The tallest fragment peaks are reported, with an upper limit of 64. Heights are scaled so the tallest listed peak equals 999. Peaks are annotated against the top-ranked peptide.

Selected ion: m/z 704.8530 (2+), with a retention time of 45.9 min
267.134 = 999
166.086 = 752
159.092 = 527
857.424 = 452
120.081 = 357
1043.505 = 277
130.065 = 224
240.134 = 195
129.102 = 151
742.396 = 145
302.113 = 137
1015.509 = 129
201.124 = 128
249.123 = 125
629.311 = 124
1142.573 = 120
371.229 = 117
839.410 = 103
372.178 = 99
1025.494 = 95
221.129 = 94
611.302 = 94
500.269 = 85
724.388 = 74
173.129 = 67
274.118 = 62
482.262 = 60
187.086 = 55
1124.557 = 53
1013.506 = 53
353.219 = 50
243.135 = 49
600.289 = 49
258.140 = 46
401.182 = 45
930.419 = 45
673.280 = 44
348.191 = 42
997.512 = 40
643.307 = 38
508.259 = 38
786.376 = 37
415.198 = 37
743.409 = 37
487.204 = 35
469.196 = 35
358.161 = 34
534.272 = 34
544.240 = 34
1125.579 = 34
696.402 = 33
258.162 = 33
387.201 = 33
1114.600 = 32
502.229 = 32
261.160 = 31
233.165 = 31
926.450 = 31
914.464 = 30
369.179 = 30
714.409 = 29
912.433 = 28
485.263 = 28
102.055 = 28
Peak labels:
y2	267.134
y1	166.086
imm(W)	159.092
b7	857.424
imm(F)	120.081
b8	1043.505
b2-H2O	240.134
b6	742.396
int DW	302.113
a8	1015.509
int VT	201.124
y2-H2O	249.123
b5	629.311
b9	1142.573
b3	371.229
b7-H2O	839.410
int LEE	372.178
b8-H2O	1025.494
b5-H2O	611.302
b4	500.269
b6-H2O	724.388
int VT-CO	173.129
int DW-CO	274.118
b4-H2O	482.262
b9-H2O	1124.557
b3-H2O	353.219
int LE	243.135
int DWV	401.182
y3-H2O	348.191
int IDW	415.198
int EEID	487.204
int EID	358.161
y4-H2O	534.272
int EIDW	544.240
int WVT	387.201
int DWVT	502.229
int LEEI	485.263
a1	102.055
Proposed sequence: EKLEEIDWVTF
ID confidence: 0.99
Share of listed intensity explained: 82%
Bond coverage: 8 of 10
From protein: Protein MCM10 homolog (MCM10, Q7L590)
Position in protein: 287-297
Taxon: Homo sapiens
Measured neutral mass: 1407.691 Da
Order not fixed by the main ion series: E1-L3

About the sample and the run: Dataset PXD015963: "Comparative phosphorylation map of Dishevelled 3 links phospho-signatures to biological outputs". The sample derives from Homo sapiens. FLAG-DVL3 immunoprecipitation, SDS-PAGE band excision, trypsin then chymotrypsin in-gel digestion; 1/10 analysed directly, 9/10 TiO2 phosphopeptide enriched; nanoLC C18 65 min gradient, Orbitrap Elite top10 DDA with HCD. Experimental condition: strain: HEK293T; material: cells, anti-FLAG immunoprecipitate (DVL3 gel band); genotype: FLAG-DVL3 overexpression; treatment: CK1ε co-expression; extract: unenriched digest. Protease for the digest: trypsin. The fragmentation method was HCD, and the measurements were made on LTQ Orbitrap Elite.